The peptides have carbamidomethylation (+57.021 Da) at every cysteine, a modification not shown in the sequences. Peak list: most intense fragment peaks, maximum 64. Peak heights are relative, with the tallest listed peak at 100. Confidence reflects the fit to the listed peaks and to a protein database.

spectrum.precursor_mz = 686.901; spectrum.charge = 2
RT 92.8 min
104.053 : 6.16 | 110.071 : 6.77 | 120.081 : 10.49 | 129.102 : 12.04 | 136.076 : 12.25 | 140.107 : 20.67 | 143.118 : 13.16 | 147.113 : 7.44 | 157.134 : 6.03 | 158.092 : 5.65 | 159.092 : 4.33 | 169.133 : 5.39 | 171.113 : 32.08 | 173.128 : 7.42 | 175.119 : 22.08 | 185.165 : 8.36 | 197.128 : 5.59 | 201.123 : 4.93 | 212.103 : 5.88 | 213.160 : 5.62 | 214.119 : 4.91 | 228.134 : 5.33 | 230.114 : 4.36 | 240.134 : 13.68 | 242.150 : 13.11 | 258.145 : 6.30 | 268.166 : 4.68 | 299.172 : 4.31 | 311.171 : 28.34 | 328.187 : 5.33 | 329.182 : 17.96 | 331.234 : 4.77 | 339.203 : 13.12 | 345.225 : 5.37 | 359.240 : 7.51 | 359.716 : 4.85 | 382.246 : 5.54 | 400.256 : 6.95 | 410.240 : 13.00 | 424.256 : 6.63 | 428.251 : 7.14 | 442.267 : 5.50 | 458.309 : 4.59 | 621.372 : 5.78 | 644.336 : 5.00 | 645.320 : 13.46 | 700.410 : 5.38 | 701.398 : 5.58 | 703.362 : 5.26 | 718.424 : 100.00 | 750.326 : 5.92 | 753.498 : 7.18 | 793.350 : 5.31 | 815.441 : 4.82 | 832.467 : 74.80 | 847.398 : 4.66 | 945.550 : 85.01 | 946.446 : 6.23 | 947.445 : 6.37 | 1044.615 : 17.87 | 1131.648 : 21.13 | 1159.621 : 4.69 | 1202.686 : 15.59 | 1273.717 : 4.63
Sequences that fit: {"VAASVLNPYVK(+56.03)R": 0.90}
Calculated monoisotopic mass: 1371.7874 Da
Protein match: ATP synthase peripheral stalk subunit OSCP, mitochondrial (ATP5PO, P48047)
Neutral mass: 1371.787 Da
Assignments: Y immonium 136.076, a2+ 143.118, y1-NH3+ 158.092, b2+ 171.113, y1+ 175.119, internal VL-CO 185.165, internal NP 212.103, internal VL 213.160, internal LN 228.134, internal AAS 230.114, internal ASV-H2O 240.134, b3+ 242.150, internal ASV 258.145, b4-H2O+ 311.171, b4+ 329.182, y2+ 359.240, a5+ 400.256, b5-H2O+ 410.240, internal VLNP 424.256, b5+ 428.251, y3+ 458.309, y4+ 621.372, y5-NH3+ 701.398, y5+ 718.424, y6-NH3+ 815.441, y6+ 832.467, y7+ 945.550, y8+ 1044.615, y9+ 1131.648, y10+ 1202.686, y11+ 1273.717

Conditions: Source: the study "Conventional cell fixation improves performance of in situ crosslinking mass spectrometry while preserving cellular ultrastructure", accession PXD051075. Organisms in this study: Escherichia coli and Homo sapiens. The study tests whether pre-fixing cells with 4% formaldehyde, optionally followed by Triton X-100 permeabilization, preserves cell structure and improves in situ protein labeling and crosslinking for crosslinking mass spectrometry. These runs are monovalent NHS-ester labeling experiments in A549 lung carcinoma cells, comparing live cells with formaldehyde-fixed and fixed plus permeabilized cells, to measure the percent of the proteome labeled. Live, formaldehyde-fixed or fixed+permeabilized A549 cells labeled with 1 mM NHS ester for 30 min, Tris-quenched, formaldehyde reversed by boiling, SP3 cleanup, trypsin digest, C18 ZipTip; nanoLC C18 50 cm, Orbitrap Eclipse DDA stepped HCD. Recorded for this sample: strain: A549; material: cells; treatment: 4% formaldehyde fixation; dose: 1 mM labeling reagent; time: 30 min labeling; medium: Ham's F-12K with 10% FBS. Cleaved with trypsin. Tandem mass spectra were obtained on Orbitrap Eclipse by means of HCD fragmentation.